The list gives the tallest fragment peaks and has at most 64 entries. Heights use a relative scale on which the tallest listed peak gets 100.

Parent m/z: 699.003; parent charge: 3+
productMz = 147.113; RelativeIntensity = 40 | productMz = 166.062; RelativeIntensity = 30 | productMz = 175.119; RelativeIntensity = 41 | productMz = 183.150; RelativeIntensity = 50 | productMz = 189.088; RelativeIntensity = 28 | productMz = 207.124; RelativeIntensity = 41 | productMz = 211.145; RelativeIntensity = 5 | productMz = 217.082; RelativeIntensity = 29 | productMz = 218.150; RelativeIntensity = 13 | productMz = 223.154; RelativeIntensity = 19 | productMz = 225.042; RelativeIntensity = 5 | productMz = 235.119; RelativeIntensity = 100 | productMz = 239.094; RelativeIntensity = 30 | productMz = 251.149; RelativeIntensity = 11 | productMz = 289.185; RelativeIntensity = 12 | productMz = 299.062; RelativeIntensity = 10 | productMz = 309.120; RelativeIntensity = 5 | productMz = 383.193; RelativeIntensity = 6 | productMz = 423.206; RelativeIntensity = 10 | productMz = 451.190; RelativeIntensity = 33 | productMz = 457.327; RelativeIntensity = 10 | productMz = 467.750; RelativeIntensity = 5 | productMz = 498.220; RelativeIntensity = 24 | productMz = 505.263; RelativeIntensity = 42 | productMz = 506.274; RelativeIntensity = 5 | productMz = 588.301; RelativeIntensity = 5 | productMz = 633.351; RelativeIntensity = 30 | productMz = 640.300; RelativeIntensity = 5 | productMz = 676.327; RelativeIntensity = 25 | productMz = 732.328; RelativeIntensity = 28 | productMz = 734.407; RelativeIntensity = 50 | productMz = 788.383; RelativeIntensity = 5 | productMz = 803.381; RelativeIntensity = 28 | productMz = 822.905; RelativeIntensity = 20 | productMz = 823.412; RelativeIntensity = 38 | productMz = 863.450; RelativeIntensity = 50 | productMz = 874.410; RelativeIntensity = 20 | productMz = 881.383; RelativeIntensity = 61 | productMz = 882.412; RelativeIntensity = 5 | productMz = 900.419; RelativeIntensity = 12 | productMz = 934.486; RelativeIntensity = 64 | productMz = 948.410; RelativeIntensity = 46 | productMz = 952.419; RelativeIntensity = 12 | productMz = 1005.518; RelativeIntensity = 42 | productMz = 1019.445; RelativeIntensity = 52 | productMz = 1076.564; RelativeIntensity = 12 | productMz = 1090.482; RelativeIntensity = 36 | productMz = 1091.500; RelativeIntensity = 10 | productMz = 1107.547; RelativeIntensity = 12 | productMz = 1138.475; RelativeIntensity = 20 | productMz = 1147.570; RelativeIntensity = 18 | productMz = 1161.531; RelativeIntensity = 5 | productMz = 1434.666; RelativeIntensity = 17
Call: SEPHPIGDDAAAAETKSEAAK - 99%
Elemental formula: C87H139N25O35
Backbone bonds with an ion: 14 of 20
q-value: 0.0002
Protein match: Glucose-6-phosphate/phosphate translocator 1, chloroplastic (GPT1, Q9M5A9)
Species: Arabidopsis thaliana
Observed mass: 2093.987 Da
Stretches of unproven order: S1-E2, P3-H4, P5-I6, G7-D9, S17-E18
Peak assignments: y1 147.113, y2 218.150, y3 289.185, y5 505.263, y6 633.351, y7 734.407, y8 863.450, y9 934.486, y9^2+ 467.750, y10 1005.518, y11 1076.564, y15 1434.666, y17^2+ 822.905, b2 217.082, b4 451.190, b9 948.410, b10 1019.445, b11 1090.482, b12 1161.531, a2 189.088, int PI-CO 183.150, int PH-CO 207.124, int PI 211.145, int PH 235.119, int PIGD 383.193, int PIGDD 498.220, y17^2+ iso1 823.412

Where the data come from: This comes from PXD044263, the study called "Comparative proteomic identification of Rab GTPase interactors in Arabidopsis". Sampled organism(s): Arabidopsis thaliana. Experimental condition: strain: Col-0; material: roots; treatment: naphthyl acetic acid; dose: 5 µM; time: 3 days after treatment (17 days growth); medium: 0.3x Murashige and Skoog, 1% sucrose, liquid; extract: anti-GFP co-immunoprecipitation of crosslinked microsomes. Protease for the digest: trypsin. Analysis was carried out on Q Exactive.